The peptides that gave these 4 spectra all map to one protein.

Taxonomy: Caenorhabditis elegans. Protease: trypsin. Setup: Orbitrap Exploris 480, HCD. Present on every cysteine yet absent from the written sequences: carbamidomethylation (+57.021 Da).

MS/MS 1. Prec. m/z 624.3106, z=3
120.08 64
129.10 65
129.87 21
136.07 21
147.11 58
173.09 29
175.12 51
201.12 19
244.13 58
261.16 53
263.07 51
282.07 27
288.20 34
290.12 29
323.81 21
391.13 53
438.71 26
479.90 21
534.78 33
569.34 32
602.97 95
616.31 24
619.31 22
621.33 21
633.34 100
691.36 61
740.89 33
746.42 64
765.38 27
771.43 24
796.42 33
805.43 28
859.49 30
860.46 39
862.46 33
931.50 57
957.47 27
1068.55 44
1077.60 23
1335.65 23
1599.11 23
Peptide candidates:
  M[Oxidation]DQVDVVHALQQVMNK (secure, 99%)
Fragment ions: 129.10 (y1-18); 147.11 (y1); 244.13 (y2-17); 261.16 (y2); 263.07 (b2); 391.13 (b3); 534.78 (y9^2+); 602.97 (prec-64^3+); 619.31 (y5); 691.36 (y12^2+); 740.89 (y13^2+); 796.42 (y14-17^2+); 860.46 (y7); 862.46 (y15^2+); 931.50 (y8); 1068.55 (y9)

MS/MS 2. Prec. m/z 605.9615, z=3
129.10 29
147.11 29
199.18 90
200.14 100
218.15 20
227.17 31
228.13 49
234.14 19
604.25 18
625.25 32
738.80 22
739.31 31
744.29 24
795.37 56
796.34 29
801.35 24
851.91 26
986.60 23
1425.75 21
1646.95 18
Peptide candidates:
  LLINISHDNELCCSK (secure, 99%)
Fragment ions: 129.10 (y1-18); 147.11 (y1); 199.18 (a2); 200.14 (internal IN-28); 227.17 (b2); 228.13 (internal IN); 234.14 (y2); 625.25 (y10^2+); 738.80 (y12^2+); 739.31 (y12^2+ iso1); 795.37 (y13^2+); 796.34 (y6); 851.91 (y14^2+)

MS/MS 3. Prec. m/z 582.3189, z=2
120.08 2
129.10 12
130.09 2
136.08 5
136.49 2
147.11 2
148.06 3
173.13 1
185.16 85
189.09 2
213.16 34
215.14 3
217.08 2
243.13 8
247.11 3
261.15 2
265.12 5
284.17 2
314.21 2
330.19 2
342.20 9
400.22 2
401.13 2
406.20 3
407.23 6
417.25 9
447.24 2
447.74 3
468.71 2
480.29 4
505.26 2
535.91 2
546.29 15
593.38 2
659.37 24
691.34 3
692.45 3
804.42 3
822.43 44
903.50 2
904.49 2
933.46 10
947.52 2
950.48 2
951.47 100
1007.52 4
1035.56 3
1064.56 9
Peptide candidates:
  VIEYLERLE (secure, 99%)
Fragment ions: 136.08 (immonium Y); 148.06 (y1); 185.16 (a2); 213.16 (b2); 243.13 (y2-18); 261.15 (y2); 314.21 (a3); 330.19 (y5^2+); 342.20 (b3); 400.22 (y3-17); 417.25 (y3); 505.26 (b4); 546.29 (y4); 659.37 (y5); 804.42 (y6-18); 822.43 (y6); 933.46 (y7-18); 951.47 (y7); 1064.56 (y8)

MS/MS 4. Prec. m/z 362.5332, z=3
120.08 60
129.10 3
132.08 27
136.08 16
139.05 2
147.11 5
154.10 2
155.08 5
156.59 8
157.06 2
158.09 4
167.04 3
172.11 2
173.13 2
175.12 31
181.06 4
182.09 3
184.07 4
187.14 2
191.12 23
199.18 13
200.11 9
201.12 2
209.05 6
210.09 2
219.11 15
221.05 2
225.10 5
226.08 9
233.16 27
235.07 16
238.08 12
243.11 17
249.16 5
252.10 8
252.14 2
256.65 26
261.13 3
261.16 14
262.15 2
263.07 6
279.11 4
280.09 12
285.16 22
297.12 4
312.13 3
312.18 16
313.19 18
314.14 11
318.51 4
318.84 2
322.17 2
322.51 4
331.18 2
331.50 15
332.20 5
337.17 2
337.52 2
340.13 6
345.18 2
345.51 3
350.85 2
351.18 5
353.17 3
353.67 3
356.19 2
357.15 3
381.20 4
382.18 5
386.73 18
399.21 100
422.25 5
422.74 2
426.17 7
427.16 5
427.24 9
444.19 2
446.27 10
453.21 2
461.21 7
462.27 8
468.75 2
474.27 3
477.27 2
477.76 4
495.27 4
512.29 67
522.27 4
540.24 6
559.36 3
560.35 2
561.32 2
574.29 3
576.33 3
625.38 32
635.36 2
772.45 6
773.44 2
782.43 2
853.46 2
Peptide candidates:
  NQAFLISHR (secure, 99%)
Fragment ions: 120.08 (immonium F); 156.59 (y2^2+); 158.09 (y1-17); 173.13 (internal IS-28); 175.12 (y1); 191.12 (internal AF-28); 200.11 (y3^2+); 201.12 (internal IS); 219.11 (internal AF); 225.10 (b2-18); 226.08 (b2-17); 233.16 (internal FL-28); 243.11 (b2); 256.65 (y4^2+); 261.16 (internal FL); 297.12 (b3-17); 312.18 (y2); 313.19 (y5^2+); 314.14 (b3); 332.20 (internal AFL); 381.20 (y3-18); 382.18 (y3-17); 386.73 (y6^2+); 399.21 (y3); 422.25 (y7^2+); 444.19 (b4-17); 461.21 (b4); 477.27 (y8-18^2+); 477.76 (y8-17^2+); 495.27 (y4-17); 512.29 (y4); 574.29 (b5); 625.38 (y5); 772.45 (y6)

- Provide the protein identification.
  Wings apart-like protein homolog 1 (wapl-1, H2L0H5).

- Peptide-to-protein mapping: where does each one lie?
  NQAFLISHR (451-459), LLINISHDNELCCSK (499-513), MDQVDVVHALQQVMNK (650-665), VIEYLERLE (740-748).

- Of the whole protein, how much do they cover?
  49 of its 748 residues (7%).